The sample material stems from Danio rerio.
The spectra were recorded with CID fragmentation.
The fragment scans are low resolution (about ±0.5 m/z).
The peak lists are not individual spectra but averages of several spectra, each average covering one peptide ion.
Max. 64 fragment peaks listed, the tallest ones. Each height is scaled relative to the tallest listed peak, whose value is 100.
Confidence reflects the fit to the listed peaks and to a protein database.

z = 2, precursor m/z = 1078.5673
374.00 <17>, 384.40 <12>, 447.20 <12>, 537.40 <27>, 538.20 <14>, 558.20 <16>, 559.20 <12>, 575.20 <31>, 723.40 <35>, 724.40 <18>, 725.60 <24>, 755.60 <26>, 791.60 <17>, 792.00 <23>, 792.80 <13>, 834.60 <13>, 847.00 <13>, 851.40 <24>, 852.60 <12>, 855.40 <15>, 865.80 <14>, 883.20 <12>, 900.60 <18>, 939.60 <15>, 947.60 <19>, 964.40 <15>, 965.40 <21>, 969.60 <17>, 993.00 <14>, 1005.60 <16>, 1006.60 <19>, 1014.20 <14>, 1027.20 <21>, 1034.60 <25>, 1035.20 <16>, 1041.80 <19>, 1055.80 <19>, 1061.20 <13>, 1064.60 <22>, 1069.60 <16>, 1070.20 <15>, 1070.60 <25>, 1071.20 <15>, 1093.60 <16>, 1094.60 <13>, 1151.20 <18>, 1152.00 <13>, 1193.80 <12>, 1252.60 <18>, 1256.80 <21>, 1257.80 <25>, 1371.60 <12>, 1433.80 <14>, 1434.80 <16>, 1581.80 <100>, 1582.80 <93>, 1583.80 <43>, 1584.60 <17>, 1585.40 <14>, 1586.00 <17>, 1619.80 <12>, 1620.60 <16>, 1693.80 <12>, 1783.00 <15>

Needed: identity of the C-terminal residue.
Lysine, i.e. K.

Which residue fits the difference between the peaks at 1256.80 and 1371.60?
The two peaks differ by 114.80; this matches aspartate (D), residue mass 115.03.

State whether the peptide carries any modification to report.
No modification to report.

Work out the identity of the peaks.
374.00 -> y3, 537.40 -> y4, 723.40 -> y6, 851.40 -> y7, 964.40 -> y8, 1093.60 -> y9, 1256.80 -> y10, 1371.60 -> y11, 1581.80 -> y13, 791.60 -> y13^2, 855.40 -> y14^2, 447.20 -> b4, 575.20 -> b5, 900.60 -> b8, 1433.80 -> b12, 1619.80 -> b14, 1783.00 -> b15, 558.20 -> b5-17, 947.60 -> y16^2 or y8-17, 1069.60 -> precursor-18^2, 724.40 -> y6 13C, 852.60 -> y7 13C, 1094.60 -> y9 13C, 1434.80 -> b12 13C, 1582.80 -> y13 13C

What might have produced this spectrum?
VYIAQPLDYELQSVYNLK
Confidence: firm
Other possibilities: nothing close

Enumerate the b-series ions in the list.
b4, b5, b8, b12, b14 and b15.

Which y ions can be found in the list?
y3, y4, y6, y7, y8, y9, y10, y11, y13 and y14.